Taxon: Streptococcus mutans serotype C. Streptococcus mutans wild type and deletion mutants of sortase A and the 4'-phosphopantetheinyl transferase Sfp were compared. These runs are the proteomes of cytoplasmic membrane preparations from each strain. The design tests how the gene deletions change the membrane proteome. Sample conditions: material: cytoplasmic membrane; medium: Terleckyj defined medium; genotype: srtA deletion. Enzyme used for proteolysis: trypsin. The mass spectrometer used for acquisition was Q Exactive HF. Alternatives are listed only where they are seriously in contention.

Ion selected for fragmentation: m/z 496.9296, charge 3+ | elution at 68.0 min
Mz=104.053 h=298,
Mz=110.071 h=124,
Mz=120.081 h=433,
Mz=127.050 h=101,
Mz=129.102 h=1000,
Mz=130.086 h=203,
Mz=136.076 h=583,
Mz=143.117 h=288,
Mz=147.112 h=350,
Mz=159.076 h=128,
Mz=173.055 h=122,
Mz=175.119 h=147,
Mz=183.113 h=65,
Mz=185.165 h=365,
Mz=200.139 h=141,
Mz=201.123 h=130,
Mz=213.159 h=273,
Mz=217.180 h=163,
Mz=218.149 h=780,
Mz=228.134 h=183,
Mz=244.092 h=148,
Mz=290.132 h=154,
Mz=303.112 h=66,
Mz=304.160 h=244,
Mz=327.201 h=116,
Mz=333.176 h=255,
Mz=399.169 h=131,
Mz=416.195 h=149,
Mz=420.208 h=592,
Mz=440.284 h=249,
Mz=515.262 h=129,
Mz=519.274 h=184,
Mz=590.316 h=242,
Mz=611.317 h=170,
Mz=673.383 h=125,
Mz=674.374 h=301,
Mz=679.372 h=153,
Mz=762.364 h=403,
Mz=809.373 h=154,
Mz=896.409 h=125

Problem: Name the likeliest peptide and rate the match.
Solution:
#1 IVLNMGVGDAVSN(deam)AK: 98%

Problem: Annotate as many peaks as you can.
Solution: {"immonium M": 104.053, "y1-H2O": 129.102, "y1-NH3": 130.086, "y1": 147.112, "int. GD": 173.055, "a2": 185.165, "y2-H2O": 200.139, "y2-NH3": 201.123, "b2": 213.159, "y2": 218.149, "int. LN": 228.134, "int. GDA": 244.092, "int. NMG": 303.112, "int. VLN": 327.201, "y3": 333.176, "int. LNMG": 416.195, "y4": 420.208, "b4": 440.284, "y5": 519.274, "y6": 590.316, "b6-NH3": 611.317, "y8": 762.364}